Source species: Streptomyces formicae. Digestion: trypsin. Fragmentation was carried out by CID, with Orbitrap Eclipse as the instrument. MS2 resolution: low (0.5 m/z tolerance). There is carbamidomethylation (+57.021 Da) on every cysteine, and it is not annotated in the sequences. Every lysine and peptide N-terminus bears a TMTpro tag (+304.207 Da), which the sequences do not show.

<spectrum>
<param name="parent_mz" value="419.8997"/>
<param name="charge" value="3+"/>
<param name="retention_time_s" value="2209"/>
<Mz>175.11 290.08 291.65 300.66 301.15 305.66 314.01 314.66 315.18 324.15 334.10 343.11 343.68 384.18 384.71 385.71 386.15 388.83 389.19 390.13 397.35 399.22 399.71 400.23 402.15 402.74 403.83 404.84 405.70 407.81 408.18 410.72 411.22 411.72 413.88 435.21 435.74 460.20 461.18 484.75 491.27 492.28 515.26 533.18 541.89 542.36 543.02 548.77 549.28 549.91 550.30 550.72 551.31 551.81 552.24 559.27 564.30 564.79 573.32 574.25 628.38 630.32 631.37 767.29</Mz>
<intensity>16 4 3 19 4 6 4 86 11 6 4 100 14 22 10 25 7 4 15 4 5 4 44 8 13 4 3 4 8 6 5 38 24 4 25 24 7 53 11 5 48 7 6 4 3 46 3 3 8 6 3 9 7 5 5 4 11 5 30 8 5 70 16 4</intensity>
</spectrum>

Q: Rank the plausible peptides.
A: GEHGLAVDR, firm, 99%

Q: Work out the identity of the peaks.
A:
- y1, 175.11
- y2, 290.08
- b3(2+), 314.66
- b4(2+), 343.11
- y7(2+), 384.18
- y3, 389.19
- y3+i, 390.13
- b5(2+), 399.71
- precursor-18(3+), 413.88
- b6(2+), 435.21
- y4, 460.20
- y4+i, 461.18
- b7(2+), 484.75
- b2, 491.27
- b2+i, 492.28
- b8(2+), 542.36
- y5, 573.32
- y5+i, 574.25
- b3, 628.38
- y6, 630.32
- y6+i, 631.37

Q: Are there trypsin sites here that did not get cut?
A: No, none.

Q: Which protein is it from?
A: Uncharacterized protein (KY5_1671c, A0A291Q4R8), residues 157 to 165; number of other genes with the same peptide: 1.

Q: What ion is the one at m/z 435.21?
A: The peak at m/z 435.21 is the ion b6(2+), which here means the first 6 residues (GEHGLA), charge 2+.